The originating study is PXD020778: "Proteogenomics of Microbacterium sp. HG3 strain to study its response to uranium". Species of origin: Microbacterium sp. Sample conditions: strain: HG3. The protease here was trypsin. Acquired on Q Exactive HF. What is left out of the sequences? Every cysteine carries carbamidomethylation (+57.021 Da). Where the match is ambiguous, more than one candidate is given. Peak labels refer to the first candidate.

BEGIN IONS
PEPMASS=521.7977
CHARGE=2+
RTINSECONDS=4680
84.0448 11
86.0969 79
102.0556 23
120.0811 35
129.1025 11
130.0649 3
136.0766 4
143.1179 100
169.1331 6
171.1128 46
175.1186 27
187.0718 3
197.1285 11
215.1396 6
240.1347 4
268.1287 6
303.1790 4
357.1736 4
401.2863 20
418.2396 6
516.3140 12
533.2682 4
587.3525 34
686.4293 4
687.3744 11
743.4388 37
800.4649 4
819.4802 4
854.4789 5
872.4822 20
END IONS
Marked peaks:
84.0448 → E-H2O immonium
86.0969 → L/I immonium
102.0556 → E immonium
143.1179 → a2
171.1128 → b2
175.1186 → y1
187.0718 → int EG
357.1736 → b4
401.2863 → y3
516.3140 → y4
587.3525 → y5
743.4388 → y7
854.4789 → y8-H2O
872.4822 → y8
Likeliest peptide: GLEGVADLLR
Assignment confidence: confident
Chemical formula: C45H79N13O15; Theoretical neutral mass: 1041.5819 Da; Precursor error: -1.0 ppm; Matched intensity: 77%; Bond coverage: 7 of 9; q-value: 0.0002; Residues the ladder does not order: G1-L2